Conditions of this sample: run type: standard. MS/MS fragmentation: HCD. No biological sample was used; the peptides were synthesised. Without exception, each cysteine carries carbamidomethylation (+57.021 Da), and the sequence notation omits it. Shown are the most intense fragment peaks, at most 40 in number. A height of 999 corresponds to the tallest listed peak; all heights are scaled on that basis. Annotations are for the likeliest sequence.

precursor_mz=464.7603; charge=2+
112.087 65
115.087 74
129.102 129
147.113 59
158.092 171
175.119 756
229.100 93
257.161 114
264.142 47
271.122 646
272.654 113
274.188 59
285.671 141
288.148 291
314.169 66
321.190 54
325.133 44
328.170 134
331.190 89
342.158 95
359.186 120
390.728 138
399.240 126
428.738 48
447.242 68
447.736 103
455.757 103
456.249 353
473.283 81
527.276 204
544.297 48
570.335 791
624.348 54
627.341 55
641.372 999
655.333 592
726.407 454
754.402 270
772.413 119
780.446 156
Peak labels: y6 641.372 | y5 570.335 | y1 175.119 | b2-NH3 271.122 | b6 655.333 | a7 726.407 | p-NH3++ 456.249 | b2 288.148 | b7 754.402 | b5 527.276 | y1-NH3 158.092 | y7-NH3 780.446 | y5++ 285.671 | y7-NH3++ 390.728 | b6++ 328.170 | y7++ 399.240 | b3 359.186 | y2-NH3 257.161 | p-H2O++ 455.757 | b3-NH3 342.158 | a3 331.190 | y4 473.283 | imm. R-NH3 112.087 | y2 274.188 | a6 627.341 | y6++ 321.190 | y6-NH3 624.348 | b5++ 264.142
Candidates:
1. MRAPAQVR	0.99
Mass error: -1.3 ppm; Bonds covered: 7 of 7; Precursor neutral mass: 927.506 Da; Residues the ladder does not order: none